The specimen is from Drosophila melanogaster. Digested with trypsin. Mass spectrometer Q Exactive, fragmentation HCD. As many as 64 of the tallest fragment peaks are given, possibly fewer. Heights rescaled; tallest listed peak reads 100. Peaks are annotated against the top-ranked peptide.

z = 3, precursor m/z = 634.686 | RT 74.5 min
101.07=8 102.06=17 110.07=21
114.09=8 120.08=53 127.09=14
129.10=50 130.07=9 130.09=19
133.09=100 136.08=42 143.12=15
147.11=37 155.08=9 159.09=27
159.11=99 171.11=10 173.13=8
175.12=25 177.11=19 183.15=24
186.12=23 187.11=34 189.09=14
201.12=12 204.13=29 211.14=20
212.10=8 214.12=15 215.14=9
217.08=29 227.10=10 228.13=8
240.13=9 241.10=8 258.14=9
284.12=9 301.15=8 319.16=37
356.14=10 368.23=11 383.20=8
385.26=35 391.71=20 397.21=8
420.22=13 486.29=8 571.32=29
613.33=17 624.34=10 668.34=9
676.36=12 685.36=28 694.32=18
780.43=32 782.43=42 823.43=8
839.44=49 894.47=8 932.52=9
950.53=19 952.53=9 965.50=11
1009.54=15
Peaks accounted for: {"imm(E)": 102.06, "y1": 175.12, "a2": 183.15, "b2": 211.14, "internal GGV": 214.12, "internal GLG": 228.13, "internal PEG": 284.12, "y3-NH3": 368.23, "y7-NH3^2": 383.20, "y3": 385.26, "y7^2": 391.71, "b4": 397.21, "y8^2": 420.22, "y5": 571.32, "b7": 624.34, "y6-NH3": 668.34, "y6": 685.36, "b9": 780.43, "y8": 839.44, "b11-H2O": 932.52, "b11": 950.53, "y10": 1009.54}
ID: LPEGLGGVGIGLGPNGEPLR
Confidence: 0.99
PTMs: none
Molecular formula: C84H140N24O26
Monoisotopic mass: 1901.0371 Da
Share of listed intensity explained: 31%
Backbone bonds with an ion: 12 of 19
Taxon: Drosophila melanogaster
Precursor neutral mass: 1901.036 Da